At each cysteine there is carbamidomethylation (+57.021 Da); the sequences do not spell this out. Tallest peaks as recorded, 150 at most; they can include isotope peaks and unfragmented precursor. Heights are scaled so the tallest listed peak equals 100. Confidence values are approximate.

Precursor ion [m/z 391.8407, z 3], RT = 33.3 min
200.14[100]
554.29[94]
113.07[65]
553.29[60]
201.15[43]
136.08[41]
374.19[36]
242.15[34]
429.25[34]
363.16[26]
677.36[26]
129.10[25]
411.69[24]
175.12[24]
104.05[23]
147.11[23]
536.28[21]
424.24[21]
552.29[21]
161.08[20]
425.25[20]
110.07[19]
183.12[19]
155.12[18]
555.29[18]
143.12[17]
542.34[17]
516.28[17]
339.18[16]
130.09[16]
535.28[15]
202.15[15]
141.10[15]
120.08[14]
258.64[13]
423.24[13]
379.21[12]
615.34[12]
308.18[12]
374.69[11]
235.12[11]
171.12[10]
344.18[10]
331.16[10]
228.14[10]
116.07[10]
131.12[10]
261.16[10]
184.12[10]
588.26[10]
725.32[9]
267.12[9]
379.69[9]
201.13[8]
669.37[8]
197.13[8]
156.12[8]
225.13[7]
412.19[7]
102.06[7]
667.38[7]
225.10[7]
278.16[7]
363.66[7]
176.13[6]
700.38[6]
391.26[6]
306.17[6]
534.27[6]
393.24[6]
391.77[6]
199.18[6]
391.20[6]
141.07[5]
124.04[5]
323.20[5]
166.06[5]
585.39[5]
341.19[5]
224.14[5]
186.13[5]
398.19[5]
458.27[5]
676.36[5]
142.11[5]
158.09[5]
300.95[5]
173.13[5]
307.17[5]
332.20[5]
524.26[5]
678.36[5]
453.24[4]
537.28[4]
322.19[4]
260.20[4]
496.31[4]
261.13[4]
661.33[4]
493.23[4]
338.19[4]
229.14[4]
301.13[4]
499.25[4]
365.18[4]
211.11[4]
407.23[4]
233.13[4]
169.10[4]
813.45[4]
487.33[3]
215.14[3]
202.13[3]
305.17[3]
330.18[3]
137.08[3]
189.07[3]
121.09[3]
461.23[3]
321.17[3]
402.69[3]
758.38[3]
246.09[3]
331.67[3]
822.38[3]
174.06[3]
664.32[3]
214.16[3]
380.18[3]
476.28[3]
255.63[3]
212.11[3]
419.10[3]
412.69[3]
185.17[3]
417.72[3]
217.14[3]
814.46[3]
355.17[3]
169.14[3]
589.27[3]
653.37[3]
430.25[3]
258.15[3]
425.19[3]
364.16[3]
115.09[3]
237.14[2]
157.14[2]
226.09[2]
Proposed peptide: GMYPHYM[Oxidation]MK
Confidence: probable
PTMs: oxidation on M7 | Chemical formula: C52H76N12O13S3 | Theoretical neutral mass: 1172.4817 Da | Precursor mass error: +15.8 ppm | Cleavages seen: 7 of 8 | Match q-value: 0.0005 | Protein's organism: Brochothrix thermosphacta
Peak identities: 104.05 is immonium M, 110.07 is immonium H, 129.10 is y1-H2O, 130.09 is y1-NH3, 136.08 is immonium Y, 137.08 is immonium Y iso1, 147.11 is y1, 161.08 is a2, 189.07 is b2, 261.13 is y2-NH3, 278.16 is y2, 331.16 is y5-CH4SO(2+), 331.67 is y5-CH4SO(2+) iso1, 363.16 is y5(2+), 363.66 is y5(2+) iso1, 364.16 is y5(2+) iso2, 379.69 is y6-CH4SO(2+), 411.69 is y6(2+), 412.19 is y6(2+) iso1, 412.69 is y6(2+) iso2, 425.19 is y3, 461.23 is y7-CH4SO(2+), 493.23 is y7(2+), 524.26 is y4-CH4SO, 588.26 is y4, 589.27 is y4 iso1, 661.33 is y5-CH4SO, 725.32 is y5, 758.38 is y6-CH4SO, 822.38 is y6

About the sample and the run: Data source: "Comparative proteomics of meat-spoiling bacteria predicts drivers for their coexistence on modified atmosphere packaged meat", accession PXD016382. Sample details: material: bacterial cells; medium: meat simulation medium; time: exponential growth phase. The protein sample was treated with trypsin for digestion. Instrument = Q Exactive HF-X; fragmentation = HCD.